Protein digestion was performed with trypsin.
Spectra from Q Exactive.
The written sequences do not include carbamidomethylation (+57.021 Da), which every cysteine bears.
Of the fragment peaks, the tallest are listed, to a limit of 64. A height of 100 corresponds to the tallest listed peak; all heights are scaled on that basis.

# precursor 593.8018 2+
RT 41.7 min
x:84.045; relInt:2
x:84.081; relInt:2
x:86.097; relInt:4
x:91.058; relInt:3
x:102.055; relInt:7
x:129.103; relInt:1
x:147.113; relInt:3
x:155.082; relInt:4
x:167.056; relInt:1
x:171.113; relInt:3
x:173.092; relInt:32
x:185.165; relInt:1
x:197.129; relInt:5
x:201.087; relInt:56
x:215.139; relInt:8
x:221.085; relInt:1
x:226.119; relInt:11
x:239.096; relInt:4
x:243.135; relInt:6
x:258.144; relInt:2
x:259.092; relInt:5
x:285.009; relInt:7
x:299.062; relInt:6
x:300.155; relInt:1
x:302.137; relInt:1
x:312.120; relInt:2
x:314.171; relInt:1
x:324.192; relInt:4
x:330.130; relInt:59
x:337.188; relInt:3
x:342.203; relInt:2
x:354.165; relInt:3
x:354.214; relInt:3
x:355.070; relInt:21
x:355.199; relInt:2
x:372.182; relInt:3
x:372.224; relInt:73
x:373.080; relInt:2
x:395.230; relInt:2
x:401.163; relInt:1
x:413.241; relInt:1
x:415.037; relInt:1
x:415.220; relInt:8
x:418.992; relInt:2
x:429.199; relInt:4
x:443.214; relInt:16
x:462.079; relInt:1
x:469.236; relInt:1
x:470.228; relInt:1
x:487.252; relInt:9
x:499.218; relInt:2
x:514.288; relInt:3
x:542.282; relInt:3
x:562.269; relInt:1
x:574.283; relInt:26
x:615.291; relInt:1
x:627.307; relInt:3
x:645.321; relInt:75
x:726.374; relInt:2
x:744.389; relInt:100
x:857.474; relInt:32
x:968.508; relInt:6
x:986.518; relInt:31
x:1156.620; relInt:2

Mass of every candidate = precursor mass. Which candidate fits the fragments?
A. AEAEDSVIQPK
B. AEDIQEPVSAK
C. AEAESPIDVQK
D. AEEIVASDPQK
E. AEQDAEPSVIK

AEEIVASDPQK, choice D. b and y ions matched: 5 for A, 4 for B, 4 for C, 12 for D and 4 for E.

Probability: 99%
Fragment annotation:
* 147.113 = y1
* 372.224 = y3
* 487.252 = y4
* 574.283 = y5
* 645.321 = y6
* 744.389 = y7
* 857.474 = y8
* 986.518 = y9
* 201.087 = b2
* 330.130 = b3
* 443.214 = b4
* 542.282 = b5
* 129.103 = y1-H2O
* 258.144 = y2-NH3
* 354.214 = y3-H2O
* 355.199 = y3-NH3
* 469.236 = y4-H2O
* 470.228 = y4-NH3
* 627.307 = y6-H2O
* 726.374 = y7-H2O
* 968.508 = y9-H2O
* 312.120 = b3-H2O
* 173.092 = a2
* 302.137 = a3
* 415.220 = a4
* 514.288 = a5
* 171.113 = internal VA
* 215.139 = internal EI-CO
* 226.119 = internal PQ
* 243.135 = internal EI
* 259.092 = internal EE
* 324.192 = internal EIV-H2O
* 342.203 = internal EIV
* 413.241 = internal EIVA
* 84.045 = imm. E-H2O
* 84.081 = imm. K-NH3
* 86.097 = imm. L/I
* 102.055 = imm. E